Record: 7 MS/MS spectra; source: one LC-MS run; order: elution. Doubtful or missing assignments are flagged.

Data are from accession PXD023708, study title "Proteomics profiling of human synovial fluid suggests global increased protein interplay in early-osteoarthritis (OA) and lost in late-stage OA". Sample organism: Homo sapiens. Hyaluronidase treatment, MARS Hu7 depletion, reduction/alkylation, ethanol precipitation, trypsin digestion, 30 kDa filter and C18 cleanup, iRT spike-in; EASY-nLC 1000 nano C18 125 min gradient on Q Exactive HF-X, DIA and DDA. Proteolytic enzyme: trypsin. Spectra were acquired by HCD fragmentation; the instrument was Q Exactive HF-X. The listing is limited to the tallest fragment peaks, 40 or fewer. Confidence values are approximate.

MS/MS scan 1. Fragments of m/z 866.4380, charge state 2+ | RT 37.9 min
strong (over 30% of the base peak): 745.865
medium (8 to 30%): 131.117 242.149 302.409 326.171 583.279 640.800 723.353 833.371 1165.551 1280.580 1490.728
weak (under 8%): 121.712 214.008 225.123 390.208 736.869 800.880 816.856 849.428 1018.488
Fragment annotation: 390.21 is y3 +QSR, 833.37 is y7, 1018.49 is y8 +K[Carbamidomethyl], 1165.55 is y9 +F, 583.28 is y9²⁺, 1280.58 is y10 +D, 640.80 is y10²⁺, 1490.73 is y12 +PL, 745.87 is y12²⁺, 242.15 is b2 +LQ, 800.88 is y13-H2O²⁺, 225.12 is b2-NH3, 326.17 is int(PLD)
Candidate: LQPLDFK[Carbamidomethyl]ENAEQSR (possible)
Observed mass: 1730.861 Da

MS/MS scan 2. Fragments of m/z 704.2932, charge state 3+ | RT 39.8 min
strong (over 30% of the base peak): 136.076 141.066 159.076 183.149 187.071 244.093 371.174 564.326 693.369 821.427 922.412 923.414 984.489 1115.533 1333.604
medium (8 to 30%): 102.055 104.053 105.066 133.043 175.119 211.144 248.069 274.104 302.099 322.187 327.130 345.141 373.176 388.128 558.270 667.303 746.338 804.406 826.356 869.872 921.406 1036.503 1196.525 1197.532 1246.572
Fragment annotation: 175.12 is y1 +R, 322.19 is y2 +F, 564.33 is y4 +GK[Carbamidomethyl], 693.37 is y5 +E, 821.43 is y6 +Q, 984.49 is y7 +Y, 1115.53 is y8 +M, 558.27 is y8²⁺, 1246.57 is y9 +M, 1333.60 is y10 +S, 667.30 is y10²⁺, 746.34 is y12²⁺ +SA, 826.36 is y13²⁺ +C[Carbamidomethyl], 869.87 is y14²⁺ +S, 187.07 is b2 +AD, 244.09 is b3 +G, 804.41 is y6-NH3, 159.08 is a2, 248.07 is int(SC[Carbamidomethyl]), 274.10 is int(GES), 302.10 is int(DGE), 102.06 is E immonium, 104.05 is M immonium, 133.04 is C(cam) immonium, 136.08 is Y immonium
Candidate: ADGESC[Carbamidomethyl]SASMMYQEGK[Carbamidomethyl]FR (likely)
Observed mass: 2109.858 Da

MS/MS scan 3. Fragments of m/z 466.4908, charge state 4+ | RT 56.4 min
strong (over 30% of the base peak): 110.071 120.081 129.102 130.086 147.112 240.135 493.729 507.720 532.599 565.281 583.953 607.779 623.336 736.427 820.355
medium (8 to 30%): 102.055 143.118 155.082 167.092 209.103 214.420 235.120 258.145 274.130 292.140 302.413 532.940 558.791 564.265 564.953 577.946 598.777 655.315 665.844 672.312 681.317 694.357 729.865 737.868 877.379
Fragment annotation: 147.11 is y1 +K, 623.34 is y5, 736.43 is y6 +L, 558.79 is y9²⁺ +EGH[Carbamidomethyl], 665.84 is y11²⁺ +DV, 694.36 is y12²⁺ +G, 729.87 is y13²⁺ +A, 532.60 is y14³⁺ +H, 564.95 is y15³⁺ +P, 583.95 is y16³⁺ +G, 564.27 is b11²⁺, 737.87 is b14²⁺ +LSF, 129.10 is y1-H2O, 130.09 is y1-NH3, 258.15 is y2-H2O, 655.32 is b13-H2O²⁺, 143.12 is a2, 155.08 is int(GP), 209.10 is int(HA), 235.12 is int(PH), 292.14 is int(GPH), 102.06 is E immonium, 110.07 is H immonium, 120.08 is F immonium
Candidate: LGPHAGDVEGH[Carbamidomethyl]LSFLEK (likely) or LGPHAGDVE[Carbamidomethyl]GHLSFLEK (unlikely)
Observed mass: 1861.934 Da

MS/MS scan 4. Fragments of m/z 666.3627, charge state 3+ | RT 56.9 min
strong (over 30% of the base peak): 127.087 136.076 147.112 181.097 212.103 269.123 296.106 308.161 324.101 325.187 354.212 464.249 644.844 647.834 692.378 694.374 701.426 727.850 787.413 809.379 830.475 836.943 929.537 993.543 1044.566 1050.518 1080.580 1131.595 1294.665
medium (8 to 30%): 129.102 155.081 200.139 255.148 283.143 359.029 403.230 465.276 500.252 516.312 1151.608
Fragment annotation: 993.54 is y8, 1080.58 is y9 +S, 1151.61 is y10 +A, 644.84 is y11²⁺ +H, 694.37 is y12²⁺ +V, 787.41 is y13²⁺ +W, 836.94 is y14²⁺ +V, 212.10 is b2 +NP, 325.19 is b3 +L, 308.16 is b3-NH3, 692.38 is b6-NH3
Candidate: NPLVWVHASPEH[Carbamidomethyl]VVVTR (possible) or NPLVWVHASPE[Carbamidomethyl]HVVVTR (unlikely)
Observed mass: 1996.066 Da

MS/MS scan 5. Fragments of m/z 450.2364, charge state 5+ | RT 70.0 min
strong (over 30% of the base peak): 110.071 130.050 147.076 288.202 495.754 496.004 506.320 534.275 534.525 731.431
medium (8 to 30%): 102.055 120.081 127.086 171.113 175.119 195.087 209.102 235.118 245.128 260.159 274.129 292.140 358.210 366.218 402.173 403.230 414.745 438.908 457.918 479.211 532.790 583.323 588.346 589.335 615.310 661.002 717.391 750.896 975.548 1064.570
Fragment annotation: 175.12 is y1 +R, 288.20 is y2 +L, 403.23 is y3 +D, 588.35 is y4 +K[Carbamidomethyl], 717.39 is y5 +E, 1064.57 is y8 +SFL, 532.79 is y8²⁺, 589.34 is y9²⁺ +L, 438.91 is y10³⁺ +H, 457.92 is y11³⁺ +G, 750.90 is y12²⁺ +E, 171.11 is b2 +LG, 292.14 is int(GPH), 102.06 is E immonium, 110.07 is H immonium, 120.08 is F immonium
Candidate: LGPHAGDVEGHLSFLEK[Carbamidomethyl]DLR (probable)
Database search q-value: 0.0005; Observed mass: 2246.146 Da

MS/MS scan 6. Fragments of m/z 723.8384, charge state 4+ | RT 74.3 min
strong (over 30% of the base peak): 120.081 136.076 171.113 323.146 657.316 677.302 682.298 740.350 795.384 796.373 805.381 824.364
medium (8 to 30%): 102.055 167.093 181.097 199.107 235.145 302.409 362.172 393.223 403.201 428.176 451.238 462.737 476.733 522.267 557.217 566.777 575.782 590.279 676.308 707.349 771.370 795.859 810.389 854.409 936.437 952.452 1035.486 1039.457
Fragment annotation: 810.39 is y6, 740.35 is y12²⁺, 854.41 is y14²⁺ +VE, 323.15 is b2 +H[Carbamidomethyl]Q, 677.30 is b5 +PQE, 824.36 is b6 +F, 1035.49 is y8-NH3, 795.86 is y13-H2O²⁺, 167.09 is a1, 796.37 is a6, 362.17 is int(PTY), 428.18 is int(PTND), 557.22 is int(PTNDE), 590.28 is int(PTYVE), 102.06 is E immonium, 120.08 is F immonium, 136.08 is Y immonium
Candidate: H[Carbamidomethyl]QPQEFPTYVEPTNDEIC[Carbamidomethyl]EAFRK (unlikely) or [Carbamidomethyl]-HQPQEFPTYVEPTNDEIC[Carbamidomethyl]EAFRK (unlikely)
Observed mass: 2891.324 Da

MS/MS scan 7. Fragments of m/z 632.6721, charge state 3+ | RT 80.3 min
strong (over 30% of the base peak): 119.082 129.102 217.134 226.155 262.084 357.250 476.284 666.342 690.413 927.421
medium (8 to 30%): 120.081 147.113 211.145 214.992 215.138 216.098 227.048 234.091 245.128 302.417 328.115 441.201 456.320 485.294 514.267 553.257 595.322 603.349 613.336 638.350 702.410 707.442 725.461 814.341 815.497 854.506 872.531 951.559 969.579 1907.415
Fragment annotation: 147.11 is y1 +K, 357.25 is y3 +PL, 456.32 is y4 +V, 725.46 is y7 +S[Dehydrated]TV, 872.53 is y8 +F, 969.58 is y9 +P, 485.29 is y9²⁺, 262.08 is b2 +TC[Carbamidomethyl], 814.34 is b7, 927.42 is b8 +L, 129.10 is y1-H2O, 707.44 is y7-H2O, 854.51 is y8-H2O, 951.56 is y9-H2O, 476.28 is y9-H2O²⁺, 234.09 is a2, 211.15 is int(LP), 217.13 is int(PF-CO), 226.16 is int(PK), 245.13 is int(PF), 328.12 is int(PDD), 441.20 is int(PDDL), 514.27 is int(PFS[Dehydrated]TV), 613.34 is int(PFS[Dehydrated]TVV), 666.34 is int(PKPDDL), 120.08 is F immonium
Candidate: TC[Carbamidomethyl]PKPDDLPFS[Dehydrated]TVVPLK (possible) or TC[Carbamidomethyl]PKPDDLPFST[Dehydrated]VVPLK (possible)
Observed mass: 1894.994 Da